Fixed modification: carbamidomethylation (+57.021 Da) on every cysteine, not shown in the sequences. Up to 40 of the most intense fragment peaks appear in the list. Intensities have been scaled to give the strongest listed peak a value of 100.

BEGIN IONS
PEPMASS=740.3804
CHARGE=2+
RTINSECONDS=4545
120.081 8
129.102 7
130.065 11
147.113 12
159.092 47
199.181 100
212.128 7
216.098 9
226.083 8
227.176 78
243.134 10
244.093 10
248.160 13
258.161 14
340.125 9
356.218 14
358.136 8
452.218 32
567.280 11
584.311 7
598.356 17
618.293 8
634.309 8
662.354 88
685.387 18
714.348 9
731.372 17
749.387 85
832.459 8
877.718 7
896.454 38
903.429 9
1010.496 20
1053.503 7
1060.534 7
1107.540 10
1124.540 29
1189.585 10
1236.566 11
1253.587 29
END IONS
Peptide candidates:
- LLENNFSPLGM[+15.9949]TK	99%
Mods: oxidation on M11
Chemical formula: C65H106N16O21S
Monoisotopic mass: 1478.7439 Da
Cleavages seen: 9 of 12
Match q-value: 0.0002
Source protein: Eukaryotic translation initiation factor 3 subunit A (WBGene00278182, A0A8R1UWG4)
Location: 399-411
Species: Pristionchus pacificus
Neutral mass: 1478.746 Da
Fragment matches:
ion	m/z
y1	147.11
y2	248.16
y4	452.22
y6	662.35
y7	749.39
y8	896.45
y9	1010.50
y10	1124.54
y11	1253.59
b2	227.18
b3	356.22
b6	731.37
y1-H2O	129.10
y6-CH4SO	598.36
y7-CH4SO	685.39
y8-CH4SO	832.46
y11-CH4SO	1189.59
y11-NH3	1236.57
y11-H2O 2+	618.29
b5-NH3	567.28
b6-NH3	714.35
a2	199.18
internal EN-CO	216.10
internal EN-H2O	226.08
internal LE	243.13
internal EN	244.09
internal ENN-H2O	340.13
internal ENN	358.14
imm F	120.08

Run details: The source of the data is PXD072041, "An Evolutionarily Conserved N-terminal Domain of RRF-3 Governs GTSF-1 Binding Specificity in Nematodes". The study's record names Caenorhabditis briggsae and Pristionchus pacificus. Digested with trypsin. Data were collected with HCD fragmentation on Q Exactive Plus.